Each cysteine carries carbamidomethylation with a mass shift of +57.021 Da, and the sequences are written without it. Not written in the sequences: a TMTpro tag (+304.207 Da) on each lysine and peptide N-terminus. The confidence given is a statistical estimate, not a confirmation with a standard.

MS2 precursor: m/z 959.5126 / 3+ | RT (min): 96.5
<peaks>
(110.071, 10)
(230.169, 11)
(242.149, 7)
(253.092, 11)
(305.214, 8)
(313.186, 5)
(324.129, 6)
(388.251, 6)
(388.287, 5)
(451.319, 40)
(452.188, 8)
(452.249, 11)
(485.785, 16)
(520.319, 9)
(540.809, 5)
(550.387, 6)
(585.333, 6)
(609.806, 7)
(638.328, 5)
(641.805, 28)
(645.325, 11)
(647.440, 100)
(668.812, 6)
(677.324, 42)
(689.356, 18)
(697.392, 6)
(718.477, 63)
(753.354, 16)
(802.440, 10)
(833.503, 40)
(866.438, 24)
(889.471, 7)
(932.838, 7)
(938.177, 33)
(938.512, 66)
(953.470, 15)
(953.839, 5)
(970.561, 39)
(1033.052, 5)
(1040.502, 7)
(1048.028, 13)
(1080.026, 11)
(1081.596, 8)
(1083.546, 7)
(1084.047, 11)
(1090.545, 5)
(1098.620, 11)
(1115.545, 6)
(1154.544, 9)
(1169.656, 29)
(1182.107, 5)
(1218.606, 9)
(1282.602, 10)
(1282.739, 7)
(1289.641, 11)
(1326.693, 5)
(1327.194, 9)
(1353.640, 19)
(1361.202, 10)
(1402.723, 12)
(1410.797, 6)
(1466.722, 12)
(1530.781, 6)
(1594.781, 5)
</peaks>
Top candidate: M(+15.99)WDLSSNQAIQIAQHDAPVK (prob. 99%)
Mods: oxidation on M1
Formula: C114[13C]14H204N30[15N]4O38S
Theoretical neutral mass: 2875.5148 Da
Mass error: +0.4 ppm
Matched intensity: 80%
Bonds covered: 19 of 19
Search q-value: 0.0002
Species: Homo sapiens
Precursor neutral mass: 2875.516 Da
Residues the ladder does not order: none
Fragment annotation: 647.440 (y3+), 938.512 (parent-CH4SO+++ M+1), 718.477 (y4+), 451.319 (y1+), 833.503 (y5+), 970.561 (y6+), 938.177 (parent-CH4SO+++), 1169.656 (y8+), 866.438 (b4+), 1353.640 (b9+), 689.356 (b3-CH4SO+), 753.354 (b3+), 485.785 (y6++), 953.470 (b5+), 1466.722 (b10+), 1402.723 (b10-CH4SO+), 1080.026 (b16++), 452.249 (b1+), 253.092 (HD internal), 1289.641 (b9-CH4SO+), 1098.620 (y7+), 802.440 (b4-CH4SO+), 110.071 (imm. H), 1282.602 (b8+), 1218.606 (b8-CH4SO+), 1154.544 (b7+), 1081.596 (y7-NH3+), 305.214 (cleaved tag), 452.188 (AQHD internal), 889.471 (b5-CH4SO+), 1040.502 (b6+), 242.149 (IQ internal), 1282.739 (y9+), 697.392 (y10-NH3++), 1530.781 (b11-CH4SO+), 1410.797 (y10+), 324.129 (HDA internal), 1115.545 (b17++), 585.333 (y8++), 550.387 (y2+), 953.839 (parent-NH3+++), 313.186 (QAI internal), 1594.781 (b11+), 540.809 (y7-H2O++), 1090.545 (b7-CH4SO+), 638.328 (b2+)

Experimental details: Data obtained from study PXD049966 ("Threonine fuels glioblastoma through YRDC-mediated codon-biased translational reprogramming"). The sample was taken from Homo sapiens. Experimental condition: strain: GSC456; material: glioblastoma stem cells; health: glioblastoma; fraction: 04. The protease used was trypsin. Tandem mass spectra were obtained on Orbitrap Fusion Lumos by means of HCD fragmentation.